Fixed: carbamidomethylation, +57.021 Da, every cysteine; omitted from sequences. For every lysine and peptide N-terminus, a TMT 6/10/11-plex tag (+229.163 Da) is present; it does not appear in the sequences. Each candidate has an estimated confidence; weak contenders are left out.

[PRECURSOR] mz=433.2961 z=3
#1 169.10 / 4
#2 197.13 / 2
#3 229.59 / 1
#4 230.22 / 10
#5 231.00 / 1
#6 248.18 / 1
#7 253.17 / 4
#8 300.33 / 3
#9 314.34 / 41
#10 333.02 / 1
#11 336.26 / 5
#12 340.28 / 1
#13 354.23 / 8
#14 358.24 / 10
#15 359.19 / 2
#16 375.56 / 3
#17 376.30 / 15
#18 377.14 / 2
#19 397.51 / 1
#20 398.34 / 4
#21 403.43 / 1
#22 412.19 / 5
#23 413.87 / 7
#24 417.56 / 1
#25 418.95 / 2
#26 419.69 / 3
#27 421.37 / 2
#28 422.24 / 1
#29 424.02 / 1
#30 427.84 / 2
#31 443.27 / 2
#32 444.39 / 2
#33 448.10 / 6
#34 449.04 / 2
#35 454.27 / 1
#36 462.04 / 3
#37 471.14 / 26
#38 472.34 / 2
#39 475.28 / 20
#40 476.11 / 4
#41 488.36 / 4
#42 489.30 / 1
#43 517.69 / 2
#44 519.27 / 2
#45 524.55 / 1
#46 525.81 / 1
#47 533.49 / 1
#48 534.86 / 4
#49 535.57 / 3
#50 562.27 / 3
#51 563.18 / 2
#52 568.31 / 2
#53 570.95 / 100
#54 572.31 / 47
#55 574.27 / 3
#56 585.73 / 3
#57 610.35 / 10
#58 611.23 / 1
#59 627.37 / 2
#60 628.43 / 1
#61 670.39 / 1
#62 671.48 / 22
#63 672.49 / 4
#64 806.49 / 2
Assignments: 376.30 is y1+ | 475.28 is y2+ | 671.48 is y4+ | 336.26 is y4++ | 471.14 is y6++ | 358.24 is b1+ | 627.37 is b3+ | 412.19 is b5++ | 610.35 is b3-NH3+ | 314.34 is b3++ or y6+++ | 359.19 is b1+ isotope | 377.14 is y1+ isotope | 476.11 is y2+ isotope | 611.23 is b3-NH3+ isotope | 672.49 is y4+ isotope
Peptide call: QLRPVVK (99%)
PTMs: only the fixed ones | Elemental formula: C54[13C]8H110N14[15N]2O13 | Calculated monoisotopic mass: 1296.8647 Da | Precursor mass error: +1.3 ppm | Matched intensity: 38% | Bonds covered: 4 of 6

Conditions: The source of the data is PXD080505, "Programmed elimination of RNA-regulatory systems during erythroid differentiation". Organisms in this study: Homo sapiens and Mus musculus. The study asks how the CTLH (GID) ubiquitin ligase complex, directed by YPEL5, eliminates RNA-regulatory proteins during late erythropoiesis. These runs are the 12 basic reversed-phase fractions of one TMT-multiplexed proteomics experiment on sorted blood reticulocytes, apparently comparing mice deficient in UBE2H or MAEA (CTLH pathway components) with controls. Experimental condition: material: sorted blood reticulocytes; method: TMT multiplexed, SPS-MS3 with FAIMS; fraction: BPRP fraction 03. The protease used was trypsin. How were the ions fragmented? By CID. The fragment scans are low resolution (about ±0.5 m/z).